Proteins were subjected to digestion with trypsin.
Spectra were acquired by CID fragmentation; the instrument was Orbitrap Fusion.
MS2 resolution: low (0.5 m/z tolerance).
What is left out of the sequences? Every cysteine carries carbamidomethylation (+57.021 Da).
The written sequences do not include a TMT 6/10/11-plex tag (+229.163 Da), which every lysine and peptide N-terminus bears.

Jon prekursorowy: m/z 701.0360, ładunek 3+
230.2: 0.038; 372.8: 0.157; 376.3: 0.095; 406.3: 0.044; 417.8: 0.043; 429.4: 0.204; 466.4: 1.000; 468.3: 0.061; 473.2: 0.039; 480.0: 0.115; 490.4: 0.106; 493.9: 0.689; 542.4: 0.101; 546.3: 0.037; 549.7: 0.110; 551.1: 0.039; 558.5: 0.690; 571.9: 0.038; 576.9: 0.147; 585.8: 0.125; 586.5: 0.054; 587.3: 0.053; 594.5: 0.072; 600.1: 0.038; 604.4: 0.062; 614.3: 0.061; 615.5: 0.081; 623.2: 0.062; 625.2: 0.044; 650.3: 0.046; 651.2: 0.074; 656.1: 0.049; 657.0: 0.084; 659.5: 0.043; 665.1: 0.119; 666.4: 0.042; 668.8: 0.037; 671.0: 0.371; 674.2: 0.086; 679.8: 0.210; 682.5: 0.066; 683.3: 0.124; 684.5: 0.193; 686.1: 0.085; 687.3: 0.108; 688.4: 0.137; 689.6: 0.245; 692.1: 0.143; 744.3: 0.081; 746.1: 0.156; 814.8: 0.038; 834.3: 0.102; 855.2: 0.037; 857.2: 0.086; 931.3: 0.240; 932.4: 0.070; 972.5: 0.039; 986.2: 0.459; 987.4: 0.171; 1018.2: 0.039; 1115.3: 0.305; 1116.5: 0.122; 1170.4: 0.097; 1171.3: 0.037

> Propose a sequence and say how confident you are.
1. THFELEPSPPSGLGFTR, secure

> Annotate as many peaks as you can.
ion	m/z
y4	480.0
y8	834.3
y8++	417.8
y9 +P	931.3
y9++	466.4
y10 +S	1018.2
y11 +P	1115.3
y11++	558.5
y13++ +LE	679.8
b4++	372.8
b5 +L	857.2
b5++	429.4
b6 +E	986.2
b6++	493.9
b7++ +P	542.4
b8 +S	1170.4
b8++	585.8
b8-H2O++	576.9
b9-H2O++	625.2
b4 or y14++	744.3
y9 M+1	932.4
b6 M+1	987.4
y11 M+1	1116.5
b8 M+1	1171.3

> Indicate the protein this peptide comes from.
Tight junction protein ZO-3 (TJP3, O95049), residues 482 to 498.

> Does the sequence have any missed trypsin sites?
It has none.